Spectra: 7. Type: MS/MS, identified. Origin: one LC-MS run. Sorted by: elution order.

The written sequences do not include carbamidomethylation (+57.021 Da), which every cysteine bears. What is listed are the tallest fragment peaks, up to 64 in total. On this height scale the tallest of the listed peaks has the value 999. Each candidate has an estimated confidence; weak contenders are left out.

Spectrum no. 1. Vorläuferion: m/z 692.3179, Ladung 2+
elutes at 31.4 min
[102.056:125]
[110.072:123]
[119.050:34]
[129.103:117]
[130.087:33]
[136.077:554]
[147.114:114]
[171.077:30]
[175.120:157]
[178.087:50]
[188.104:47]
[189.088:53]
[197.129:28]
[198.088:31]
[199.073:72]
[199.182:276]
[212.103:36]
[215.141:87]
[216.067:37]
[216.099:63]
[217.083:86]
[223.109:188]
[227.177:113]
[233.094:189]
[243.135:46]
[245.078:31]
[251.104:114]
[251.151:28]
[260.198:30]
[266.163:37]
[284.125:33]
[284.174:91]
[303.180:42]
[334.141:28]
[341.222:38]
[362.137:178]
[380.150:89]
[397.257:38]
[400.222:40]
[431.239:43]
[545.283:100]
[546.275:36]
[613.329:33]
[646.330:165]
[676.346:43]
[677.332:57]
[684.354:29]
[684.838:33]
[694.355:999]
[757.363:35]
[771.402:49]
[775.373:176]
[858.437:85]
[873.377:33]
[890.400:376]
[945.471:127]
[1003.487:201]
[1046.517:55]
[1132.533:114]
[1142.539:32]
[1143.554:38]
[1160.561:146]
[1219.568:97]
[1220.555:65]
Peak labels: 136.077: imm(Y), 890.400: y7, 1003.487: y8, 233.094: b2-H2O, 223.109: a2, 362.137: b3-H2O, 775.373: y6, 646.330: y5, 175.120: y1, 102.056: imm(E), 251.104: b2, 1132.533: y9, 545.283: y4, 1219.568: y10, 380.150: b3, 215.141: int(EL-CO), 217.083: int(SE), 199.073: int(SE-H2O), 216.099: int(TN), 189.088: int(SE-CO), 188.104: int(TN-CO), 243.135: int(EL), 431.239: y3, 303.180: y2, 757.363: y6-H2O, 873.377: y7-NH3, 245.078: int(DE), 198.088: int(TN-H2O)
First choice: YSELDETNQQR isolated at M+1 - firm

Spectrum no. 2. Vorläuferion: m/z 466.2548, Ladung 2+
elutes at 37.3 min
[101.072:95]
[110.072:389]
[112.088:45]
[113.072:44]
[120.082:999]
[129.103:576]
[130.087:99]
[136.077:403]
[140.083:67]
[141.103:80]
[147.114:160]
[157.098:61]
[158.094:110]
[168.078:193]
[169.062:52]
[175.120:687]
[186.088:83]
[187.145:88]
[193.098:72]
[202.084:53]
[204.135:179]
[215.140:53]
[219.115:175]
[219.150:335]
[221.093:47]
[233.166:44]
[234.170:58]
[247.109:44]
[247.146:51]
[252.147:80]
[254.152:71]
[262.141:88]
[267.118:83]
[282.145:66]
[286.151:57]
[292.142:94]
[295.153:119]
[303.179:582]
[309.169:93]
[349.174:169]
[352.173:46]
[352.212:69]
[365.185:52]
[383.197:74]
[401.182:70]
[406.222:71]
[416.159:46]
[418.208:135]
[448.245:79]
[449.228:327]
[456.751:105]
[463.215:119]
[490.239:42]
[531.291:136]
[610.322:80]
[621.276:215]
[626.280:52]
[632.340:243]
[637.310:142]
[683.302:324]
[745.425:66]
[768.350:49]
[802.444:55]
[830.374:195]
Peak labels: 175.120: y1, 303.179: y2, 632.340: y5, 168.078: b2-H2O, 531.291: y4, 418.208: y3, 158.094: a2, 456.751: precursor-H2O²⁺, 101.072: a1, 186.088: b2, 610.322: b6-H2O, 383.197: b4-NH3, 401.182: y3-NH3, 282.145: b3-NH3, 745.425: y6, 286.151: y2-NH3, 802.444: y7, 169.062: b2-NH3, 112.088: imm(R-NH3)
First choice: QGITLDQR isolated at M+1 - good

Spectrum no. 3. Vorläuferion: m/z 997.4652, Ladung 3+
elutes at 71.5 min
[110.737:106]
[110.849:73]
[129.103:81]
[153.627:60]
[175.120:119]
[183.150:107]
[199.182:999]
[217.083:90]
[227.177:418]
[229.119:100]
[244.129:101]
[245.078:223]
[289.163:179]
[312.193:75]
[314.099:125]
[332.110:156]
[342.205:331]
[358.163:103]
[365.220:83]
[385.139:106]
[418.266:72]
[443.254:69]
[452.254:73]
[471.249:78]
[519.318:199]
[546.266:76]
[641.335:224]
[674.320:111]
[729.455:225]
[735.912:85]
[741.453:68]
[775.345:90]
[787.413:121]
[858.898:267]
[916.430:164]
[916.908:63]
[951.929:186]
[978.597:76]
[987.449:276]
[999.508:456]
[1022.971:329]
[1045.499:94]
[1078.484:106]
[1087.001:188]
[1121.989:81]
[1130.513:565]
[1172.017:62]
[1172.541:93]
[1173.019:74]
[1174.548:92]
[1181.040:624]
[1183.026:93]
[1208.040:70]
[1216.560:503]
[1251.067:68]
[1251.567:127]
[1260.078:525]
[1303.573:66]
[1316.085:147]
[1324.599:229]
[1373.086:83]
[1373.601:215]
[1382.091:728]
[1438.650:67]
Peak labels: 199.182: a2, 1181.040: y20²⁺, 1130.513: y19²⁺, 1260.078: y22²⁺, 1216.560: y21²⁺, 227.177: b2, 342.205: b3, 1022.971: y17²⁺, 987.449: y16²⁺, 858.898: y13²⁺, 1324.599: y23²⁺, 245.078: int(DE), 1373.601: y24-NH3²⁺, 1087.001: y18²⁺, 951.929: y15²⁺, 289.163: y2, 332.110: int(DES), 1316.085: y23-NH3²⁺, 1251.567: y22-NH3²⁺, 314.099: int(DES-H2O), 787.413: y6, 175.120: y1, 674.320: y5, 1078.484: y18-NH3²⁺, 358.163: int(LDE), 229.119: int(LD), 1045.499: y8, 1174.548: y9, 217.083: int(ES), 1121.989: y19-NH3²⁺, 471.249: b4, 546.266: y4, 1208.040: y21-NH3²⁺, 443.254: a4, 1251.067: y22-H2O²⁺, 1438.650: y25²⁺, 1303.573: y10
First choice: LLDESATSQAAADRQEEEEELQQENR isolated at M+1 - firm

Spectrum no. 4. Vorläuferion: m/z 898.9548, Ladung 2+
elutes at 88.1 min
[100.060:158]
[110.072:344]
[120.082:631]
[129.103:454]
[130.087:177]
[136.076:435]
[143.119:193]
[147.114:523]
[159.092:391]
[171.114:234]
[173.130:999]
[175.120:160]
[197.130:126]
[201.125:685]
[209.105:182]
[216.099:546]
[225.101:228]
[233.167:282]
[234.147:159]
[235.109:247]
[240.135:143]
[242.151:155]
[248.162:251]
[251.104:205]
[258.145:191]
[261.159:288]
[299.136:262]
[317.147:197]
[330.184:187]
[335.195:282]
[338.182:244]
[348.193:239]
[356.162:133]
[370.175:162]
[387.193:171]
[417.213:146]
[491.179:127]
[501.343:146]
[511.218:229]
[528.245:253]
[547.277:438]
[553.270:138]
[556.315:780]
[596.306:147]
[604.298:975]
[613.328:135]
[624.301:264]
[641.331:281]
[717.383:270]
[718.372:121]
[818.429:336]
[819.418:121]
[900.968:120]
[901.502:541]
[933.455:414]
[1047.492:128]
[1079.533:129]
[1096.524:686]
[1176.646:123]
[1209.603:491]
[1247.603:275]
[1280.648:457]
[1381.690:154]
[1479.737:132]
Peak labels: 556.315: y5, 120.082: imm(F), 147.114: y1, 129.103: y1-H2O, 136.076: imm(Y), 261.159: b2, 233.167: a2, 1247.603: y11, 624.301: y11²⁺, 248.162: y2, 348.193: b3, 330.184: b3-H2O, 130.087: y1-NH3
First choice: LFSLSPTSYNEPPNTK isolated at M+2 - good

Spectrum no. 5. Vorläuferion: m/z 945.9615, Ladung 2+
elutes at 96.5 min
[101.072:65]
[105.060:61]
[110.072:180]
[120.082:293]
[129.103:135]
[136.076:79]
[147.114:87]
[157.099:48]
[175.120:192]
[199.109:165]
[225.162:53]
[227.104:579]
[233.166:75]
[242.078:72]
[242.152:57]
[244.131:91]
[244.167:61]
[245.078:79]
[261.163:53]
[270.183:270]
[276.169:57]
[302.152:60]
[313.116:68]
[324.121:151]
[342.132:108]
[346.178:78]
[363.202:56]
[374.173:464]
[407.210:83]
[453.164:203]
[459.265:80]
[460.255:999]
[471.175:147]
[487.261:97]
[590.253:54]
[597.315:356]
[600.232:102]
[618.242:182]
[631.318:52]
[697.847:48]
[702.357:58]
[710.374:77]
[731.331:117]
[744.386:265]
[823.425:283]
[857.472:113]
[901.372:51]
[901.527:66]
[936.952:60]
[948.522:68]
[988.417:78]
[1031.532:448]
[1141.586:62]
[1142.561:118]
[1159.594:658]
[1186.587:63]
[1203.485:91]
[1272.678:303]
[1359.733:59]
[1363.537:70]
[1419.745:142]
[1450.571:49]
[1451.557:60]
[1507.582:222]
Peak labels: 460.255: y4, 1159.594: y10, 227.104: int(PE), 374.173: int(PEF), 1031.532: y9, 597.315: y5, 1272.678: y11, 120.082: imm(F), 823.425: y14²⁺, 744.386: y6, 453.164: b4-H2O, 175.120: y1, 618.242: b5, 110.072: imm(H), 199.109: int(PE-CO), 324.121: b3-H2O, 471.175: b4, 1419.745: y12, 1142.561: y10-NH3, 731.331: b6, 857.472: y7, 342.132: b3, 600.232: b5-H2O, 487.261: int(PEFI), 245.078: b2, 346.178: y3-NH3, 710.374: y12²⁺, 233.166: int(FI-CO), 101.072: imm(Q), 1141.586: y10-H2O, 936.952: precursor-NH3²⁺, 242.152: int(IQ), 276.169: y2, 363.202: y3, 590.253: a5, 261.163: int(FI)
First choice: EDPEFIQSSLFHPSTR isolated at M+1 - firm

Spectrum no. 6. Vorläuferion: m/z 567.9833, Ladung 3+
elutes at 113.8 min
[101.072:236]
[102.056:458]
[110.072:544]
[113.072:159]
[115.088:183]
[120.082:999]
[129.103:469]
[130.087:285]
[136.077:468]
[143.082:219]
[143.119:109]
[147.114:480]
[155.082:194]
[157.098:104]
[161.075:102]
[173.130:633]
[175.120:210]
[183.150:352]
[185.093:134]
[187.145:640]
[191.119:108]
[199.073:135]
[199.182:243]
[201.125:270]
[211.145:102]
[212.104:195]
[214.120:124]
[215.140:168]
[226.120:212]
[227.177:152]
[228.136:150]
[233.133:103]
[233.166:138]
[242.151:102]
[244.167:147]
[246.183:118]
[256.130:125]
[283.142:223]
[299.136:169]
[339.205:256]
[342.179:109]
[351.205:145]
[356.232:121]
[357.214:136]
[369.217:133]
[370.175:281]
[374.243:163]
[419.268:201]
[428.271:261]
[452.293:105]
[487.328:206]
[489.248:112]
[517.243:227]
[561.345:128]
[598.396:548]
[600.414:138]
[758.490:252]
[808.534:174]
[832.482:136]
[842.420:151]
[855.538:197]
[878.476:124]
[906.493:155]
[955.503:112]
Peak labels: 120.082: imm(F), 147.114: y1, 129.103: y1-H2O, 102.056: imm(E), 130.087: y1-NH3, 370.175: b4, 428.271: y8²⁺, 758.490: y7, 101.072: imm(Q), 517.243: b5, 283.142: int(PNA), 487.328: y4, 419.268: y8-H2O²⁺, 855.538: y8, 299.136: b3, 374.243: y3, 244.167: y4²⁺, 600.414: y5, 357.214: y3-NH3, 185.093: b2, 369.217: int(PGTL), 256.130: int(PGT), 356.232: y3-H2O, 246.183: y2, 489.248: a5, 342.179: a4, 157.098: a2
First choice: SPNAFLSEPGTLIQVK isolated at M+1 - firm

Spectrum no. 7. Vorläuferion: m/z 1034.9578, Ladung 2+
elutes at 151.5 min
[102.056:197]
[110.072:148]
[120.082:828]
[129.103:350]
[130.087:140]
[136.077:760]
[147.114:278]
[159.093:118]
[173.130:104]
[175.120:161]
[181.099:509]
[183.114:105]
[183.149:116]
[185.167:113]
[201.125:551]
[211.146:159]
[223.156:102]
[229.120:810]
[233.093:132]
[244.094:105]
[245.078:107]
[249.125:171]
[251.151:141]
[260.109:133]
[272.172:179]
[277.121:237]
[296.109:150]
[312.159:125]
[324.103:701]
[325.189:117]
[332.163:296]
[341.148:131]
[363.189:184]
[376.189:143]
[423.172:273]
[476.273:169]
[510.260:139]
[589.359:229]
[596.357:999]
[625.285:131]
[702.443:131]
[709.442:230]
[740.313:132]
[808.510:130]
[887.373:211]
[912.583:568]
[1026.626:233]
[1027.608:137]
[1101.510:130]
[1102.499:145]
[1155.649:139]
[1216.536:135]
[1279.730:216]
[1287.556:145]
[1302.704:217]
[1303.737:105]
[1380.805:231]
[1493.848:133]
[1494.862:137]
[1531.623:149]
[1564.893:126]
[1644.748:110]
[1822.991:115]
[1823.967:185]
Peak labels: 120.082: imm(F), 136.077: imm(Y), 324.103: b2, 129.103: y1-H2O, 147.114: y1, 423.172: b3, 887.373: y7, 102.056: imm(E), 296.109: a2, 1531.623: y13, 1287.556: y11, 376.189: int(LFD), 130.087: y1-NH3, 510.260: y4, 1216.536: y10, 740.313: y6, 625.285: y5, 1101.510: y9, 1644.748: y14
First choice: YCVLDEADTLFDDSFEK isolated at M+2 - firm

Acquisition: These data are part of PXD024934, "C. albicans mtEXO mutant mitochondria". The biological source of the sample is Candida albicans. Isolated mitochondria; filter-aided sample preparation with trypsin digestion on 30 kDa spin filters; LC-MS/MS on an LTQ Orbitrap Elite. Experimental condition: material: isolated mitochondria; extract: FASP trypsin digest. The peptides come from proteins digested with trypsin. Spectra were recorded on LTQ Orbitrap Elite using HCD fragmentation.